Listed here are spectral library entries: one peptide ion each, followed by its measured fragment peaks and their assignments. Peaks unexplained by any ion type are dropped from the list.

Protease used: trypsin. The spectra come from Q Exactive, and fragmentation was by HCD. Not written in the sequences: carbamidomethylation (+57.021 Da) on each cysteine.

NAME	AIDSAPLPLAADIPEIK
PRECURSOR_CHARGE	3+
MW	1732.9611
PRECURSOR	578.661
peak_mz   rel. int. Ion
=============================
157.133   1000      a2
185.129   253       b2
260.197   186       y2
282.181   299       int(APL)
440.210   212       b5-H2O
486.292   907       y4
599.376   222       y5
714.409   261       y6
785.442   247       y7
856.474   543       y8
1066.609  350       y10
Reliability: secure

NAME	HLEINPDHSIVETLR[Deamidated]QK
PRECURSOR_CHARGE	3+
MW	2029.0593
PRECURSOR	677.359
peak_mz   rel. int. Ion
=============================
101.071   68        imm(Q)
110.072   1000      imm(H)
129.103   147       y1-H2O
130.086   51        y1-NH3
147.112   68        y1
215.140   55        int(TL)
223.156   351       a2
243.135   48        int(LE)
251.150   474       b2
257.161   168       y2-H2O
258.145   289       y2-NH3
275.172   230       y2
362.181   75        b3-H2O
380.193   108       b3
432.256   48        y3
478.734   214       b8²⁺
493.276   50        b4
513.243   259       b9-H2O²⁺
522.249   333       b9²⁺
569.789   137       b10-H2O²⁺
570.284   59        b10-NH3²⁺
578.789   127       b10²⁺
607.320   181       b5
619.315   39        b11-H2O²⁺
628.329   137       b11²⁺
646.396   39        y5
671.683   92        precursor-NH3³⁺
692.849   126       b12²⁺
703.861   43        y12-NH3²⁺
734.360   194       b13-H2O²⁺
743.370   71        b13²⁺
743.871   79        b13²⁺ 13C
775.437   47        y6
790.897   78        b14-H2O²⁺
819.399   356       b7
857.464   106       y7-NH3
874.494   105       y7
881.951   54        y15-NH3²⁺
987.567   52        y8
1057.580  68        y9-NH3
1074.599  95        y9
Reliability: probable

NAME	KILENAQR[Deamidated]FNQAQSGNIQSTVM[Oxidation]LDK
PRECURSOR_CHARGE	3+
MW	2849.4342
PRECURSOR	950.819
peak_mz   rel. int. Ion
=============================
101.072   359       imm(Q)
120.081   435       imm(F)
129.103   806       y1-H2O
147.113   252       y1
200.104   184       int(AQ)
242.187   158       b2
243.110   246       int(NQ)
259.105   194       int(SGN)
262.144   189       y2
314.146   165       int(NAQ)
355.270   163       b3
375.224   359       y3
376.155   159       int(M[Oxidation]LD)
390.179   159       int(FNQ)
458.261   245       y4-CH4SO
469.258   151       b8-NH3²⁺
484.318   196       b4
522.262   749       y4
598.359   145       b5
599.817   157       b10-NH3²⁺
621.329   199       y5
663.839   228       b11-NH3²⁺
669.388   253       b6
672.360   257       b11²⁺
699.364   265       b12-NH3²⁺
707.874   218       b12²⁺
722.378   257       y6
745.410   248       y7-CH4SO
780.424   177       b7-NH3
797.448   379       b7
809.410   1000      y7
920.449   350       y8-NH3
937.480   970       y8
954.527   262       b8
1050.542  466       y9
1084.571  265       b9-NH3
1101.599  249       b9
1157.609  292       y11-CH4SO
1164.593  226       y10
1198.607  168       b10-NH3
1215.644  187       b10
1221.609  473       y11
1244.645  381       y12-CH4SO
1308.650  906       y12
1343.710  164       b11
1372.704  278       y13-CH4SO
1419.662  326       y13-NH3
1436.700  256       y13
1507.734  321       y14
Reliability: probable

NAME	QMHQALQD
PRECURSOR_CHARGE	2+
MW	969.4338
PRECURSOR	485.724
peak_mz   rel. int. Ion
=============================
101.071   712       a1
110.072   242       imm(H)
134.045   482       y1
200.103   72        int(QA)
242.150   83        int(LQ)
244.093   476       y2-H2O
245.078   718       y2-NH3
254.111   133       b4-H2O²⁺
262.105   149       y2
263.115   102       b4²⁺
266.126   141       int(HQ)
269.109   83        int(MH)
289.629   231       b5-H2O²⁺
298.635   131       b5²⁺
337.162   137       int(HQA)
379.155   149       b3-H2O
380.140   109       b3-NH3
397.164   296       b3
507.218   92        b4-H2O
508.198   483       b4-NH3
525.222   160       b4
578.244   348       b5-H2O
579.236   1000      b5-NH3
596.262   562       b5
691.330   176       b6-H2O
692.320   203       b6-NH3
709.342   330       b6
Reliability: secure

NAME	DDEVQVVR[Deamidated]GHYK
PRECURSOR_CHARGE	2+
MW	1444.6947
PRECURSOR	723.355
peak_mz   rel. int. Ion
=============================
102.055   89        imm(E)
110.072   43        imm(H)
129.103   134       y1-H2O
130.086   52        y1-NH3
136.076   40        imm(Y)
147.113   125       y1
195.088   81        int(GH)
203.066   153       a2
228.135   119       int(VQ)
231.061   611       b2
245.077   67        int(DE)
310.175   239       y2
327.201   47        int(VQV)
332.110   80        a3
342.093   71        b3-H2O
344.146   39        int(DEV)
358.153   72        int(GHY)
360.103   1000      b3
430.213   78        y3-NH3
431.177   45        a4
441.162   49        b4-H2O
447.234   97        y3
459.173   263       b4
485.764   45        y8-NH3²⁺
504.257   611       y4
587.225   65        b5
644.313   51        y5-NH3
661.342   102       y5
686.300   87        b6
743.384   80        y6-NH3
760.409   205       y6
842.442   92        y7-NH3
859.482   282       y7
970.512   223       y8-NH3
987.539   188       y8
1069.573  44        y9-NH3
1086.599  67        y9
Reliability: probable

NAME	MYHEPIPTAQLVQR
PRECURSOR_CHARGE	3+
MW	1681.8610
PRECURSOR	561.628
peak_mz   rel. int. Ion
=============================
101.072   127       imm(Q)
104.053   106       imm(M)
110.072   374       imm(H)
136.076   1000      imm(Y)
171.113   156       int(PT-CO)
173.091   86        int(TA)
175.119   311       y1
181.098   175       int(PT-H2O)
199.108   172       int(PT)
200.102   97        int(AQ)
242.150   101       int(QL)
249.098   86        int(HE-H2O)
267.111   315       int(HE)
303.178   189       y2
341.218   104       int(QLV)
402.245   527       y3
432.171   388       b3
456.766   245       y8²⁺
515.331   812       y4
643.389   556       y5
658.268   420       b5
714.427   686       y6
771.346   584       b6
815.470   529       y7
895.497   100       y8-NH3
912.524   540       y8
Reliability: secure